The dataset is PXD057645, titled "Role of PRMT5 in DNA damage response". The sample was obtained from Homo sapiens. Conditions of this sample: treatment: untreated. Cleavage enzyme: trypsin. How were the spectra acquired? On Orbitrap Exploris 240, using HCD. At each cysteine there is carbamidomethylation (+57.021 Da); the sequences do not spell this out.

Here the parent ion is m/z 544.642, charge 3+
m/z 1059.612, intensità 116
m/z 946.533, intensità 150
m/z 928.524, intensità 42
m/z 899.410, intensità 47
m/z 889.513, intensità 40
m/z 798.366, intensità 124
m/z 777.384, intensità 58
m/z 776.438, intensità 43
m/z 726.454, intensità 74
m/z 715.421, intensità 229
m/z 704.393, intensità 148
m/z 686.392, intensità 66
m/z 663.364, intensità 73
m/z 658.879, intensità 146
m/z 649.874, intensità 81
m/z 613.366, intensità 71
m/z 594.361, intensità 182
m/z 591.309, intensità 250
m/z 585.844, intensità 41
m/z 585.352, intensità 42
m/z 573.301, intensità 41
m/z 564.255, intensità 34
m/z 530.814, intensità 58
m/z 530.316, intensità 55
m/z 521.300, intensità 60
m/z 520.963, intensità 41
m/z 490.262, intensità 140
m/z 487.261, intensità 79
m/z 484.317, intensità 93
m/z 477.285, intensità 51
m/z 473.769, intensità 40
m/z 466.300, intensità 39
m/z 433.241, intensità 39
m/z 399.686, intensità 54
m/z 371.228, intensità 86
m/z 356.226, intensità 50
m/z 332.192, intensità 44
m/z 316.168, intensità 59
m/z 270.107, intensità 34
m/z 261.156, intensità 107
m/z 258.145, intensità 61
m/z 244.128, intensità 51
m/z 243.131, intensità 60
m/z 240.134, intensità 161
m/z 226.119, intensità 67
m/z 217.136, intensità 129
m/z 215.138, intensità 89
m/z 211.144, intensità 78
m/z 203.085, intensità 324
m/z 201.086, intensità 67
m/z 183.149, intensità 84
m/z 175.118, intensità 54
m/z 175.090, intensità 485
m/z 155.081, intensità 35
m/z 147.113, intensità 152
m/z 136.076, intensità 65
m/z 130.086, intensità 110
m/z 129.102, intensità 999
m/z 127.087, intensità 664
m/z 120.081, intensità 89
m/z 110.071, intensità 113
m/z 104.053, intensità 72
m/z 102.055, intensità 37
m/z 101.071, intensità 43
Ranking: {"AMIEKLGGKLTGTANK": 0.99}
Modified residues: none | Chemical formula: C70H126N20O22S | Monoisotopic mass: 1630.9076 Da | Explained intensity: 68% | Bond coverage: 14 of 15 | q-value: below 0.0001 | From protein: Poly [ADP-ribose] polymerase 1 (PARP1, P09874) | Measured neutral mass: 1630.904 Da | Residues whose order the peaks leave open: G8-K9
Peaks accounted for: 102.055 is Imm-E, 104.053 is Imm-M, 129.102 is y1-H2O, 130.086 is y1-NH3, 147.113 is y1, 175.090 is a2, 203.085 is b2, 215.138 is internal-LT, 240.134 is internal-EK-H2O, 244.128 is y2-NH3, 258.145 is internal-EK, 261.156 is y2, 316.168 is b3, 332.192 is y3, 356.226 is internal-KLGG, 371.228 is internal-IEK, 433.241 is y4, 473.769 is y10(2+), 477.285 is y14(3+), 490.262 is y5, 520.963 is y15(3+), 521.300 is y15(3+) iso1, 530.316 is y11(2+), 530.814 is y11(2+) iso1, 573.301 is b5, 585.352 is y12-H2O(2+), 585.844 is y12-NH3(2+), 591.309 is y6, 594.361 is y12(2+), 649.874 is y13-H2O(2+), 658.879 is y13(2+), 686.392 is b6, 704.393 is y7, 715.421 is y14(2+), 889.513 is y9, 928.524 is b9, 946.533 is y10, 1059.612 is y11